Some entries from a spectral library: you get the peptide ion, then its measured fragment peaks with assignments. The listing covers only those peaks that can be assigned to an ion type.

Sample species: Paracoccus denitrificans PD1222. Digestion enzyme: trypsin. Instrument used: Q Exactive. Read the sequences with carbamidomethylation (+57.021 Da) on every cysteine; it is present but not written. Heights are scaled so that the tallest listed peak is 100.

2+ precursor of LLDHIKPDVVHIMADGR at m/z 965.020
223.155	4	int HI-CO
225.098	4	int DH-CO
232.141	38	y2
251.150	16	int HI
253.094	13	int DH
330.143	4	y3-NH3
366.178	14	int LDH
451.265	31	a4
479.263	53	b4
549.242	4	y5
564.349	29	a5
592.345	62	b5
662.330	4	y6
720.436	15	b6
794.426	12	y14²⁺
794.925	14	y14²⁺ iso1
799.393	11	y7
956.015	4	parent-H2O²⁺
956.510	8	parent-NH3²⁺
997.525	12	y9
1209.607	100	y11
1337.703	52	y12
1697.917	4	b15
How sure: 0.99

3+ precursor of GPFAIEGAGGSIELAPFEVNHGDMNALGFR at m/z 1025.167
217.134	16	int PF-CO
243.135	7	int IE
245.129	10	int PF
274.155	11	a3
284.141	8	b3-H2O
302.150	49	b3
315.167	6	int GGSI
316.166	12	int PFA
345.193	39	a4
373.188	72	b4
379.209	14	y3
458.277	40	a5
473.242	6	int PFEV
486.272	26	b5
615.314	15	b6
725.358	6	b8-H2O
743.372	8	b8
808.414	23	y7
852.403	43	y15²⁺
887.924	13	y16²⁺
888.424	17	y16²⁺ iso1
944.460	9	b11
980.463	24	y9
1008.984	7	y18²⁺
1009.484	11	y18²⁺ iso1
1117.521	18	y10
1137.550	7	y21²⁺
1166.070	19	y22²⁺
1166.568	30	y22²⁺ iso1
1230.104	26	y24²⁺
1231.568	31	y11
1285.605	7	y25-H2O²⁺
1286.116	14	y25-NH3²⁺
1294.621	19	y25²⁺
1330.637	11	y12
1351.151	8	y26²⁺
1459.686	7	y13
1460.696	7	y13 iso1
1686.781	6	y15-NH3
1687.776	8	y15-NH3 iso1
1703.802	100	y15
1774.836	29	y16
1887.906	9	y17
How sure: 0.99

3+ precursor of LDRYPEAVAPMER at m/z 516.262
112.087	6	imm R-NH3
136.076	24	imm Y
143.118	15	int AV-CO
158.092	4	y1-NH3
171.113	14	int AV
175.119	34	y1
201.106	5	int PM-CO
227.102	3	int PE
229.101	4	int PM
266.631	35	y4²⁺
287.136	4	y2-NH3
298.140	4	int PEA
302.149	4	y5²⁺
304.162	7	y2
323.172	6	b5²⁺
358.142	3	int PME
385.221	5	b3
387.692	4	b6²⁺
423.213	10	b7²⁺
435.203	17	y3
472.744	2	b8²⁺
532.255	100	y4
546.266	4	int RYPE
548.282	11	b4
603.291	46	y5
702.362	16	y6
773.396	9	y7
774.380	25	b6
817.426	10	a7
845.416	49	b7
902.438	2	y8
944.478	11	b8
987.529	2	a9
1015.534	3	b9
How sure: 0.99

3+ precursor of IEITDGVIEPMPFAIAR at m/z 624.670
175.119	12	y1
215.140	19	a2
243.135	39	b2
246.156	6	y2
272.125	5	int DGV
274.104	6	int TDG
316.166	10	int PFA
337.703	35	y6²⁺
356.218	6	b3
373.173	10	int TDGV
430.279	19	y4
577.349	17	y5
629.317	6	b6
657.372	5	y6-NH3
674.399	100	y6
700.392	6	a7
710.372	6	b7-H2O
728.384	22	b7
805.439	6	y7
841.469	8	b8
902.495	71	y8
1031.536	9	y9
1144.616	6	y10
How sure: 0.99

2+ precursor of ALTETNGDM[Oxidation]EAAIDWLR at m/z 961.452
157.134	55	a2
159.092	5	imm W
175.119	49	y1
185.129	60	b2
203.103	15	int TE-CO
213.087	24	int TE-H2O
231.098	44	int TE
268.166	33	b3-H2O
286.177	34	b3
288.203	35	y2
314.135	20	int TET-H2O
332.145	23	int TET
397.209	27	b4-H2O
415.219	5	b4
474.283	89	y3
498.257	12	b5-H2O
589.311	100	y4
702.391	58	y5
773.432	74	y6
844.472	53	y7
973.514	33	y8
1120.539	28	y9
1171.569	17	y10-CH4SO
1228.596	63	y11-CH4SO
1235.573	13	y10
1292.593	53	y11
1342.649	38	y12-CH4SO
1406.641	44	y12
1443.688	26	y13-CH4SO
1507.691	30	y13
1572.728	6	y14-CH4SO
How sure: 0.99

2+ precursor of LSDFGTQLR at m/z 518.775
86.097	100	imm L/I
88.040	1	imm D
120.081	13	imm F
158.093	1	y1-NH3
173.129	23	a2
175.072	2	int SD-CO
175.119	8	y1
183.113	4	b2-H2O
201.124	13	b2
203.067	2	int SD
205.097	2	int FG
235.108	7	int DF-CO
263.103	1	int DF
287.135	1	int GTQ
288.203	2	y2
298.140	9	b3-H2O
316.151	8	b3
416.264	2	y3
556.322	1	y5-H2O
574.331	25	y5
721.399	22	y6
818.418	1	y7-H2O
836.426	24	y7
905.447	3	y8-H2O
923.459	20	y8
How sure: 0.99